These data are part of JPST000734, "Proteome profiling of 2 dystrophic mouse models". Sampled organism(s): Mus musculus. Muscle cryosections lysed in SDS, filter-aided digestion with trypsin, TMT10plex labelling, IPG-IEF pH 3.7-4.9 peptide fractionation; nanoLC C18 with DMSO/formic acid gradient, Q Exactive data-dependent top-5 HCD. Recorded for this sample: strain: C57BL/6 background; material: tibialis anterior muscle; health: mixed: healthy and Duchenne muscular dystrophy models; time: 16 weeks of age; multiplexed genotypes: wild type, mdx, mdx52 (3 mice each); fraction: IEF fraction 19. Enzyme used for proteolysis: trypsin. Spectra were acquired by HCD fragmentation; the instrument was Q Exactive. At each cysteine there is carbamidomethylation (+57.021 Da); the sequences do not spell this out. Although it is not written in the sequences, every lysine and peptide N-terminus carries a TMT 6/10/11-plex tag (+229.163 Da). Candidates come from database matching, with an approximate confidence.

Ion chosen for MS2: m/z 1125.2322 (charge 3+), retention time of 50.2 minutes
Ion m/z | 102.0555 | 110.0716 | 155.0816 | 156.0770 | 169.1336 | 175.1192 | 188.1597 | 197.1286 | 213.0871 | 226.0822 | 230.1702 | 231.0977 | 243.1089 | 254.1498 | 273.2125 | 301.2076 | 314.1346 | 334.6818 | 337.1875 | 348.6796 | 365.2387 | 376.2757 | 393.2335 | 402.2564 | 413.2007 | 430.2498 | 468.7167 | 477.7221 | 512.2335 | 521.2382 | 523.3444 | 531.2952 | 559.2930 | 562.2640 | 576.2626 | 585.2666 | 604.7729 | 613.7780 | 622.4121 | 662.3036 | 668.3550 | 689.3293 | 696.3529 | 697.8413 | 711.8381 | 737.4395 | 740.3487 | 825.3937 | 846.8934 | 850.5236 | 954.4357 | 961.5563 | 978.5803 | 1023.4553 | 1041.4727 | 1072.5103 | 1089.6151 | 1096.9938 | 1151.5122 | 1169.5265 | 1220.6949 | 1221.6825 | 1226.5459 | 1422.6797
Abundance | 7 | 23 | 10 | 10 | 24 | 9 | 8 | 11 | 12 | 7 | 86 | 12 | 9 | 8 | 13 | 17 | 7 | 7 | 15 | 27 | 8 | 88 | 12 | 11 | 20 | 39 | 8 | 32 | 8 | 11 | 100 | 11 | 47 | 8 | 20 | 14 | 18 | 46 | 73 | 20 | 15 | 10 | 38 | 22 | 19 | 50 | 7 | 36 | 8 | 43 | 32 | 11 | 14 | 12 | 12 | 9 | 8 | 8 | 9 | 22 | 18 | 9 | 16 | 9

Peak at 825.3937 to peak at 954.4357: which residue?
The interval measures 129.0420 and matches glutamate (E), residue mass 129.0426.

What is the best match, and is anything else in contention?
* AEEHEESQGPVGTETETINQQLDVFK: 99%

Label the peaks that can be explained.
y1+ (376.28) | y2+ (523.34) | y3+ (622.41) | y4+ (737.44) | y5+ (850.52) | y6+ (978.58) | b1+ (301.21) | b2+ (430.25) | b3+ (559.29) | b4+ (696.35) | b4++ (348.68) | b5+ (825.39) | b5++ (413.20) | b6+ (954.44) | b6++ (477.72) | b7+ (1041.47) | b7++ (521.24) | b8+ (1169.53) | b8++ (585.27) | b9+ (1226.55) | b9++ (613.78) | b10++ (662.30) | b11+ (1422.68) | b11++ (711.84) | b12++ (740.35) | y6-NH3+ (961.56) | y7-NH3+ (1089.62) | b6-H2O++ (468.72) | b7-H2O+ (1023.46) | b7-H2O++ (512.23) | b8-H2O+ (1151.51) | b8-H2O++ (576.26) | b9-H2O++ (604.77) | a1+ (273.21) | a2+ (402.26) | a3+ (531.30) | a4+ (668.36) | int. GP (155.08) | int. PV-CO (169.13) | int. PV (197.13) | int. TE-H2O (213.09) | int. TE (231.10) | int. NQ (243.11) | int. GPV (254.15) | immonium E (102.06) | immonium H (110.07) | cleaved tag (230.17)